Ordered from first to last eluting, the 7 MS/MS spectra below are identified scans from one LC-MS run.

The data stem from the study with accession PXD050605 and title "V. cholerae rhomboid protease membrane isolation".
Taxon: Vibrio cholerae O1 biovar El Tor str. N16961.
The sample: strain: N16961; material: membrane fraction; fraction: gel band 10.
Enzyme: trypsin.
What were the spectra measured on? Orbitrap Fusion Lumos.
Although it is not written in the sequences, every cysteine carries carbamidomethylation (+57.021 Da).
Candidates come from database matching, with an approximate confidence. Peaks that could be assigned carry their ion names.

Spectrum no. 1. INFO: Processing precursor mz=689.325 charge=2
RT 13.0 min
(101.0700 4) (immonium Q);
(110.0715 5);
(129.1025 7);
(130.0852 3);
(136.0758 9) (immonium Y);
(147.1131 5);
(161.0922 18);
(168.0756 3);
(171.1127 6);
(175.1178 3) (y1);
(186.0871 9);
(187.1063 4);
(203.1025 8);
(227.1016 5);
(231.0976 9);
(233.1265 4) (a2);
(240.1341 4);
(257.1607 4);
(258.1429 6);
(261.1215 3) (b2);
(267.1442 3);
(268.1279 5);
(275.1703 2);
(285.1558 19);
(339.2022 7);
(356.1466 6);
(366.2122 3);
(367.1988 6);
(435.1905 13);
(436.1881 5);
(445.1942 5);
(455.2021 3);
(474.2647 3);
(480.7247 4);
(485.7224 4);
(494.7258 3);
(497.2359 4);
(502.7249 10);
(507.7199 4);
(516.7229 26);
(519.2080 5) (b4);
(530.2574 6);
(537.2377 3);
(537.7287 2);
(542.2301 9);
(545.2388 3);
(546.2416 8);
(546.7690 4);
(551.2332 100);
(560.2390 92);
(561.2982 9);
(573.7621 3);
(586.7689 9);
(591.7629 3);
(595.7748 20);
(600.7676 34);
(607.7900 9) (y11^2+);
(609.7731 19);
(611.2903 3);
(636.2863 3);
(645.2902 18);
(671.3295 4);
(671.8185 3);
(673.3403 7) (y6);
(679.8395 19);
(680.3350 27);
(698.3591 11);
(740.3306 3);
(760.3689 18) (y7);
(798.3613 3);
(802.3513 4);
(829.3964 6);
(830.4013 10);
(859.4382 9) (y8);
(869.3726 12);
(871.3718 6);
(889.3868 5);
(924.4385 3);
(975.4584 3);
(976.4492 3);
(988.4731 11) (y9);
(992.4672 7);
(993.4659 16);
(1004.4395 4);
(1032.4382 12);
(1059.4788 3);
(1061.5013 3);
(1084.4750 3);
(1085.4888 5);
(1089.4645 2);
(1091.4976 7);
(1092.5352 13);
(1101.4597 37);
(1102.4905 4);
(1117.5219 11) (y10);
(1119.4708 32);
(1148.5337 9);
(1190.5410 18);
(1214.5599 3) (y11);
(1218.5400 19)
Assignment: YPEEVSGGQQQR 0.90
Cleavages seen: 7 of 11 | Protein match: ABC transporter, ATP-binding protein (VC_1630, Q9KRL0) | Residues the ladder does not order: G7-Q11
Likely interfering peptide: QGVVYMHSAQQK [z=2] - y1 at 147.1131; b2 at 186.0871; y2 at 275.1703; b3 at 285.1558; y4 at 474.2647; y5 at 561.2982; y6 at 698.3591; y7 at 829.3964

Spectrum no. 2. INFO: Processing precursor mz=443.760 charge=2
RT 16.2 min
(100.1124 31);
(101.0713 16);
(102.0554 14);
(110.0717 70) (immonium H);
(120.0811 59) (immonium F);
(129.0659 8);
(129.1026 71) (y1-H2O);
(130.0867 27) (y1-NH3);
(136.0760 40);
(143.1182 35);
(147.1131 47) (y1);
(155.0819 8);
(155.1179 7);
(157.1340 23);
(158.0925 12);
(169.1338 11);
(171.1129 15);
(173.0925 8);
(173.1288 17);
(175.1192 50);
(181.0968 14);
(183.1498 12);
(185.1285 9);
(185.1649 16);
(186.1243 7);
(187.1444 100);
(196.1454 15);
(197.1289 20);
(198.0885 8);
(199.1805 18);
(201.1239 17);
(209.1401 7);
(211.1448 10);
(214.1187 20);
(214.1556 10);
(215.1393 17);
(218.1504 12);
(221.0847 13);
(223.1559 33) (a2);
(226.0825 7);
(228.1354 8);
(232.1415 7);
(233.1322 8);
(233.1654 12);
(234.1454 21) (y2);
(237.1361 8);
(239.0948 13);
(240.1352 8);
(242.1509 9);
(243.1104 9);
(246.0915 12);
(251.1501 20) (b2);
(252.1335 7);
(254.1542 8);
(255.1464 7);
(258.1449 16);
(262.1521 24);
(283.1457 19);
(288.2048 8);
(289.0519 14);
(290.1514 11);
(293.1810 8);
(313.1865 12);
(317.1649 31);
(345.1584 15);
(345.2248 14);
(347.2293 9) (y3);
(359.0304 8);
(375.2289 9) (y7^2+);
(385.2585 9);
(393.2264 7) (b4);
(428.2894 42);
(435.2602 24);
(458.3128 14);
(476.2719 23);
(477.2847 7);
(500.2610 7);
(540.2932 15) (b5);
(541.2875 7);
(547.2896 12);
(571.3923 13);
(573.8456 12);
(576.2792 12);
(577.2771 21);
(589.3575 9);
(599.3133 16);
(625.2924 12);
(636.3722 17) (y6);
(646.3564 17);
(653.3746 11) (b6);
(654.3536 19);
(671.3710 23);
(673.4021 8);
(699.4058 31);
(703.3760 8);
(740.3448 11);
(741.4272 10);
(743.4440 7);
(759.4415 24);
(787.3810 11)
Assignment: HIAAFLSK 0.99
Cleavages seen: 6 of 7 | Protein match: DnaK-related protein (VC_1374, Q9KS85) | Residues the ladder does not order: none

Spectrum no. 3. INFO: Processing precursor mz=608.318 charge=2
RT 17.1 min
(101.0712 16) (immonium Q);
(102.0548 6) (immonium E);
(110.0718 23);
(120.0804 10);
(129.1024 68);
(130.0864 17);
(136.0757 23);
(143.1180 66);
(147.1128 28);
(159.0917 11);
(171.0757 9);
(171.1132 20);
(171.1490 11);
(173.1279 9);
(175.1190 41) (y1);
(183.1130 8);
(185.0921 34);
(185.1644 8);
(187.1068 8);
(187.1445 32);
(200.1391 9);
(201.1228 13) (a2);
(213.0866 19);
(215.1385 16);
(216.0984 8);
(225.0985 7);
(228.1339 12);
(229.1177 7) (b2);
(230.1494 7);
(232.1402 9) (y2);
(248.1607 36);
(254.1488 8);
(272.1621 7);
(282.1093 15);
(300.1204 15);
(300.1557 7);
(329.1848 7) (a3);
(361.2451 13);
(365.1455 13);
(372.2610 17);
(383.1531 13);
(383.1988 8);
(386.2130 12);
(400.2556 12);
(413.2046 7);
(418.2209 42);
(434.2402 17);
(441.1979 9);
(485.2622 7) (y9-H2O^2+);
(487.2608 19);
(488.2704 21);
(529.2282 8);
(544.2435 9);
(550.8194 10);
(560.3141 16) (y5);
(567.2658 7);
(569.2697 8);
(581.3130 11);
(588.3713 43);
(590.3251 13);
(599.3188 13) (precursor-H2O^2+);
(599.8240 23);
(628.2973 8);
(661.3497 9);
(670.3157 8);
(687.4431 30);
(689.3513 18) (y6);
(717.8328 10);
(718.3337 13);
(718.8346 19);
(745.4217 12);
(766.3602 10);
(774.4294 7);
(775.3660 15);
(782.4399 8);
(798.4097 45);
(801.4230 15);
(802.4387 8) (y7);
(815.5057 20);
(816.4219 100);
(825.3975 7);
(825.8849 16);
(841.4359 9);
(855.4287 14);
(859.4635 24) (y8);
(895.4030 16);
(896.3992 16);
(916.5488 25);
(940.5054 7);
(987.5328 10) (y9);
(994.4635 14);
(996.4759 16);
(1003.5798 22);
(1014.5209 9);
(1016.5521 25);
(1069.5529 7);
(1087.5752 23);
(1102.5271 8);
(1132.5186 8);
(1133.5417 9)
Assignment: LDQGLESQIGR 0.90
Cleavages seen: 7 of 10 | Protein match: ABC transporter, ATP-binding protein (VC_1499, Q9KRY4) | Residues the ladder does not order: L1-D2, S7-I9
Likely interfering peptide: KASIPEGVWTK [z=2] - y1 at 147.1128; b2 at 200.1391; y2 at 248.1607; b4 at 400.2556; y3 at 434.2402; y5 at 590.3251; b8 at 782.4399; y7 at 816.4219; y10 at 1087.5752

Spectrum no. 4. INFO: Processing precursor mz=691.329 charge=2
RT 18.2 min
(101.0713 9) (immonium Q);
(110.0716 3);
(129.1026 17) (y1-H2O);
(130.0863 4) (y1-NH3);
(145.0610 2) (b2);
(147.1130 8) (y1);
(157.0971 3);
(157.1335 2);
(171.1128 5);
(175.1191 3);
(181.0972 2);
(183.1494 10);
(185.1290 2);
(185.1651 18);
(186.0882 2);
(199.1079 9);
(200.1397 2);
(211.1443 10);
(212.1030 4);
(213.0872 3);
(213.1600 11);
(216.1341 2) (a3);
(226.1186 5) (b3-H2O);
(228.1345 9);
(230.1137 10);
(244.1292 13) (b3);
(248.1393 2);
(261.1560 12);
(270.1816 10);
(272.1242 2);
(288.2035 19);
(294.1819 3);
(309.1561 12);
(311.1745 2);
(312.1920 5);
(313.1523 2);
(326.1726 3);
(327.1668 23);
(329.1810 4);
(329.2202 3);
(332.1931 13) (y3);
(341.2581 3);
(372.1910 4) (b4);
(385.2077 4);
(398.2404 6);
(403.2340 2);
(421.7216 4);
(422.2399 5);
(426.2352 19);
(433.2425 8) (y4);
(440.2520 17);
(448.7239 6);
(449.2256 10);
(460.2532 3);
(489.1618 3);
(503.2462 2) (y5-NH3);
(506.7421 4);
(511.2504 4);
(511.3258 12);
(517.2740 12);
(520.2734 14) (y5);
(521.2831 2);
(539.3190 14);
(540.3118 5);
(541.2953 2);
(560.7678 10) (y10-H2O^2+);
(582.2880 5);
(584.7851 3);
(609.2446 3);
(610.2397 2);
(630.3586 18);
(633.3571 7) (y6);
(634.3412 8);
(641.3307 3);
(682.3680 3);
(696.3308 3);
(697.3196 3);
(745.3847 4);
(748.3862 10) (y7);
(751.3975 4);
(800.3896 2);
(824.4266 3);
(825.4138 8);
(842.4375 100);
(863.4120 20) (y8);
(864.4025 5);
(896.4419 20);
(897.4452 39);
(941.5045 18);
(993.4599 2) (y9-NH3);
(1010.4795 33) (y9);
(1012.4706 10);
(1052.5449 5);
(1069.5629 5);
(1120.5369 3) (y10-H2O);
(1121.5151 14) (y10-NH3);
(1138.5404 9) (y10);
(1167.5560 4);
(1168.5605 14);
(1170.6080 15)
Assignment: SGVQFDDLSTGQK 0.90
Cleavages seen: 10 of 12 | Protein match: Endonuclease GajA/Old nuclease/RecF-like AAA domain-containing protein (VC_A0728, Q9KLL5) | Residues the ladder does not order: S1-G2, G11-Q12
Likely interfering peptide: LPTQVPDIGQANK [z=2] - b2 at 211.1443; y2 at 261.1560; b3 at 312.1920; b4 at 440.2520; y4 at 460.2532; y5 at 517.2740; b5 at 539.3190; y6 at 630.3586; y7 at 745.3847; b7 at 751.3975; y8 at 842.4375; y9 at 941.5045; y10 at 1069.5629; y11 at 1170.6080

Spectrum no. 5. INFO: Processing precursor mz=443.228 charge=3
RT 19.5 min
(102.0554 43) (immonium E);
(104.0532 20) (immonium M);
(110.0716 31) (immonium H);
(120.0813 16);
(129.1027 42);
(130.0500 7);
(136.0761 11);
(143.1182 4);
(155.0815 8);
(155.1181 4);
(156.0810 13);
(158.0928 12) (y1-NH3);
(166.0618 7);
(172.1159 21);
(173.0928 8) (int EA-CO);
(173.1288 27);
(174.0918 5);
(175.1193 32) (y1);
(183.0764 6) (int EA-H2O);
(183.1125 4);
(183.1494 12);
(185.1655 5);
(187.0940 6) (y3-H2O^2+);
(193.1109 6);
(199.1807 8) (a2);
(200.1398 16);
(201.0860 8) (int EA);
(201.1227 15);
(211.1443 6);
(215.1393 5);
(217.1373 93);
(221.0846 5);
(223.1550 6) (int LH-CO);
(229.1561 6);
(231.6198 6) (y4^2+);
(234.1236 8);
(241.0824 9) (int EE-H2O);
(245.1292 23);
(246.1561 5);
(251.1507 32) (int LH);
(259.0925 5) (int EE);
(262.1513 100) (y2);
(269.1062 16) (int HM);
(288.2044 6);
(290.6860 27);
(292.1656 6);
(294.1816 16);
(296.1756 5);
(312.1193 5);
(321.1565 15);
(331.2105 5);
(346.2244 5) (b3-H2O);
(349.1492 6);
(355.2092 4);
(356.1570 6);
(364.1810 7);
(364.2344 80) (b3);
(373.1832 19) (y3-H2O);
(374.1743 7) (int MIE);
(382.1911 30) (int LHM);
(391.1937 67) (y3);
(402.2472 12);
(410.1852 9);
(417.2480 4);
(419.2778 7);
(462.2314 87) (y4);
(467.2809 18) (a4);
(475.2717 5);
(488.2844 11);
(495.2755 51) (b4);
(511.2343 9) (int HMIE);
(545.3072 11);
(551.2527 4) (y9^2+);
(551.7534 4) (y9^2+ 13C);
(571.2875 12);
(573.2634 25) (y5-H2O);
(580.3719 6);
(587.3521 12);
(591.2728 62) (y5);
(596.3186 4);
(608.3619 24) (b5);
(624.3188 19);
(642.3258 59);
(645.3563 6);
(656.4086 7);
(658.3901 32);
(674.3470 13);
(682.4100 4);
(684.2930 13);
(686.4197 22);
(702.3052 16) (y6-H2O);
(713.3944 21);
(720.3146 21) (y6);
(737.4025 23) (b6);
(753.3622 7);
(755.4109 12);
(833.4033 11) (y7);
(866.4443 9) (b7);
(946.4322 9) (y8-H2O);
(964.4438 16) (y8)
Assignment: ILHMIEEAESR 0.99
Cleavages seen: 9 of 10 | Protein match: P-type Zn(2+) transporter (VC_1033, Q9KT72) | Residues the ladder does not order: none

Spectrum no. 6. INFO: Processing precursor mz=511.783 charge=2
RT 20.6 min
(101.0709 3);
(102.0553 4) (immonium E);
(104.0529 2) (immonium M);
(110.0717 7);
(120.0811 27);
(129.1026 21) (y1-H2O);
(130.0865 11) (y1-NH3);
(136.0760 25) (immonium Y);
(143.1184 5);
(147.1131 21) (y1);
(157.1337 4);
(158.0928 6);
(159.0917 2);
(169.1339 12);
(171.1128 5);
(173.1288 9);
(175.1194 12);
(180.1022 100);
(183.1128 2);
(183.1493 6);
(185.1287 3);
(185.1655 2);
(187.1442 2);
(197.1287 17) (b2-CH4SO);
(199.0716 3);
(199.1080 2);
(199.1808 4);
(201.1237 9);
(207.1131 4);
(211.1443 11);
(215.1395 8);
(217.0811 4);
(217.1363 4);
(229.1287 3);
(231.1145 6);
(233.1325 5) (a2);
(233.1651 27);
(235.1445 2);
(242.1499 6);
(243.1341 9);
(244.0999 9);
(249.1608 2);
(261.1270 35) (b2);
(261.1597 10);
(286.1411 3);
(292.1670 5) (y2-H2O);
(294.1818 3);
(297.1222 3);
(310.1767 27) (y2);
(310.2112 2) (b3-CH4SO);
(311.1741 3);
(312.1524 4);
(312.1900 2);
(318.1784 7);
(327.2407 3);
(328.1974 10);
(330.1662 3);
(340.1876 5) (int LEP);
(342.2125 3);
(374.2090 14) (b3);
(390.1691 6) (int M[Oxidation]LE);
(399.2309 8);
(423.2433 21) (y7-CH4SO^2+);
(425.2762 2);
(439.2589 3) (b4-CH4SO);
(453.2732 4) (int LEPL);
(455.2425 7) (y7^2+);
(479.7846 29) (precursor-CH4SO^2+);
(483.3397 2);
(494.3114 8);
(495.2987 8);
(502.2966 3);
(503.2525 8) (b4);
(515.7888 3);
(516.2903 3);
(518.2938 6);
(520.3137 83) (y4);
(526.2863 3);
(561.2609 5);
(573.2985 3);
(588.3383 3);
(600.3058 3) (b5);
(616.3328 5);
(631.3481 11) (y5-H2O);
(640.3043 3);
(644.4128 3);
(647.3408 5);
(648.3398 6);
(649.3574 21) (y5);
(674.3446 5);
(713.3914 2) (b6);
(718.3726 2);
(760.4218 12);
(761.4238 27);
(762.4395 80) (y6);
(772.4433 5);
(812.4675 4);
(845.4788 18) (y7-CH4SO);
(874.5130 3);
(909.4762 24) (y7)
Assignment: LM[Oxidation]LEPLYK 0.99
Cleavages seen: 7 of 7 | Protein match: Single-stranded-DNA-specific exonuclease RecJ (VC_2417, Q9KPF1) | Residues the ladder does not order: none
Likely interfering peptide: FILESIGNK [z=2] - b2 at 261.1597; y3 at 318.1784; y5 at 518.2938; y6 at 647.3408; b7 at 760.4218

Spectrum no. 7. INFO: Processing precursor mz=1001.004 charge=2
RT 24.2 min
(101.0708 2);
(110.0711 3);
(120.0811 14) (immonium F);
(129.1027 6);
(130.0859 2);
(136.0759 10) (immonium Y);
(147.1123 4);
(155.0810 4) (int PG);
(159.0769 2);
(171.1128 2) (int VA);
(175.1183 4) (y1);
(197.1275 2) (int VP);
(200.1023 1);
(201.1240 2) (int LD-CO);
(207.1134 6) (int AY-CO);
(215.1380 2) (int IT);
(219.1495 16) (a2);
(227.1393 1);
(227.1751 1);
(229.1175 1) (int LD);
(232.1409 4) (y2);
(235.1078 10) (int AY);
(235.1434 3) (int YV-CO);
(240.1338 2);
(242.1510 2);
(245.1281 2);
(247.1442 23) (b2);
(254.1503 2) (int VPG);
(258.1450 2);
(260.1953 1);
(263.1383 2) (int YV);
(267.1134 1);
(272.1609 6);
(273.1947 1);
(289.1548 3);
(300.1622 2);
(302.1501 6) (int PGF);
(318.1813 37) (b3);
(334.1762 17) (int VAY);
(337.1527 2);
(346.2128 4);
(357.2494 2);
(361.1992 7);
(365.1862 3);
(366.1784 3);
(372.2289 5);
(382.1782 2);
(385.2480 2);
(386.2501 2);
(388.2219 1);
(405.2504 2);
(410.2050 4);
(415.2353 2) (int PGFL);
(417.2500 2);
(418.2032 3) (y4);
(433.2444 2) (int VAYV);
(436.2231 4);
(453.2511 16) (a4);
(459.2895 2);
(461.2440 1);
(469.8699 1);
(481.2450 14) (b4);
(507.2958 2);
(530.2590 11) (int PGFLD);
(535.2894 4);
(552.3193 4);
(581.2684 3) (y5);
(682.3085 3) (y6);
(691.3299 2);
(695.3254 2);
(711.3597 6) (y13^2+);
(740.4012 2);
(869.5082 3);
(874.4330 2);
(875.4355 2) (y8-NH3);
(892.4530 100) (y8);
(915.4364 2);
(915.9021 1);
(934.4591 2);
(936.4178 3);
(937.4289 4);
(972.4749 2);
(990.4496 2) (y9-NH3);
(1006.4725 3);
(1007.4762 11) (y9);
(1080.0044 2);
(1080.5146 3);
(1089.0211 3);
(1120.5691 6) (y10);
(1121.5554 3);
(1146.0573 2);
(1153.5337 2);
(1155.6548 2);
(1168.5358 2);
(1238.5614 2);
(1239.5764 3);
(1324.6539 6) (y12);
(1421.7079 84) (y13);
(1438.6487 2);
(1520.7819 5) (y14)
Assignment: FVAYVPGFLDPITYGEGR 0.90
Cleavages seen: 13 of 17 | Protein match: Outer membrane lipoprotein Slp, putative (VC_1987, Q9KQL1) | Residues the ladder does not order: F1-V2, G7-F8, P11-I12, G15-E16